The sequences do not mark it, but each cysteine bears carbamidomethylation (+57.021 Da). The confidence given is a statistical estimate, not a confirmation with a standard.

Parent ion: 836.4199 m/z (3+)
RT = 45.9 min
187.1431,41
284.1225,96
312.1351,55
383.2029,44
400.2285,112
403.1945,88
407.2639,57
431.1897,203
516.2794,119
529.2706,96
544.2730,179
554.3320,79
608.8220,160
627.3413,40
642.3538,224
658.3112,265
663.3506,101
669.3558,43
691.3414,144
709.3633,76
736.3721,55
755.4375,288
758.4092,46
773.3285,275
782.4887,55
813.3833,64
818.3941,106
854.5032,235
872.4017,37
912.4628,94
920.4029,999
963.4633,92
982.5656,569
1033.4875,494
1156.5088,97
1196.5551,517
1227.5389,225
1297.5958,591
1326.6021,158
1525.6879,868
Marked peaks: 920.4029: y7+; 1525.6879: y12+; 1297.5958: y10+; 982.5656: b10+; 1196.5551: y9+; 1033.4875: y8+; 755.4375: b8+; 773.3285: y6+; 658.3112: y5+; 854.5032: b9+; 642.3538: b7+; 400.2285: y3+; 529.2706: y4+; 383.2029: y3-NH3+
Ranking:
1. KVGGSNVLVQPMTYIFDEEPQR - almost certain
PTMs: none; Chemical formula: C111H175N29O35S; Calculated monoisotopic mass: 2506.2526 Da; Precursor error: -5.9 ppm; Share of listed intensity explained: 69%; Cleavages seen: 12 of 21; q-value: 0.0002; Source protein: ATP phosphoribosyltransferase (PPAR00522_LOCUS22255, A0A7S0VXH2); Precursor neutral mass: 2506.238 Da; Residues whose order the peaks leave open: K1-V7, P11-M12, P20-R22

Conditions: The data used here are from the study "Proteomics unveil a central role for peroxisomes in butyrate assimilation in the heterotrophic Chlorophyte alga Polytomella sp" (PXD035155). Species of origin: Polytomella sp. SAG 198.80. Experimental condition: strain: SAG 198.80; material: cells; medium: HAP medium with acetate (1 gC/L); time: exponential growth phase. Digested with trypsin. Acquired on Q Exactive HF.